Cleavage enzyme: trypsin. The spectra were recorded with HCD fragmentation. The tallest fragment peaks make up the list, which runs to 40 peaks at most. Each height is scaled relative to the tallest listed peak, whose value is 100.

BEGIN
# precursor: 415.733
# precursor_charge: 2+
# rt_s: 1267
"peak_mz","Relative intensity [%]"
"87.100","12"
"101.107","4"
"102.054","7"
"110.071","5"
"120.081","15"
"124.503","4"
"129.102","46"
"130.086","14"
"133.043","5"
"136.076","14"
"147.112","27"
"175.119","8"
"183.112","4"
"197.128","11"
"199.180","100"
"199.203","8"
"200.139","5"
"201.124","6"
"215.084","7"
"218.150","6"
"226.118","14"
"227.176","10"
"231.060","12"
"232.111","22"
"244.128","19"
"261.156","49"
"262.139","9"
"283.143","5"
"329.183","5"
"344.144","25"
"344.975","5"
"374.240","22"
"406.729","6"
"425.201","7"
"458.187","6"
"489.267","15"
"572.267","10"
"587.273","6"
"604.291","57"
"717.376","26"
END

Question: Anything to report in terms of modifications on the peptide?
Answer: No reportable modification.

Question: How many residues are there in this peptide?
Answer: Number of residues: 7.

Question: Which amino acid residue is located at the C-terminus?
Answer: Lysine, written K.

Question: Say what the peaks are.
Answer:
147.112 → y(1) +K
261.156 → y(2) +N
374.240 → y(3) +I
489.267 → y(4) +D
604.291 → y(5) +D
717.376 → y(6) +I
227.176 → b(2) +LI
129.102 → y(1)-H2O
130.086 → y(1)-NH3
244.128 → y(2)-NH3
587.273 → y(5)-NH3
199.180 → a(2)
406.729 → parent-H2O^2
231.060 → DD internal
344.144 → IDD internal
458.187 → DDIN internal
101.107 → immonium K

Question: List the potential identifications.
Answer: LIDDINK
Match confidence: 0.98

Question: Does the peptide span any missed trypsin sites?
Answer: It has none.

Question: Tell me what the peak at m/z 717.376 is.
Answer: m/z 717.376 is y(6): the last 6 residues (IDDINK), charge 1+.

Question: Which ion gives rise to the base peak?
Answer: m/z 199.180, ion a(2), the first 2 residues (LI), charge 1+, minus CO.

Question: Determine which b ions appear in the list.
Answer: b2.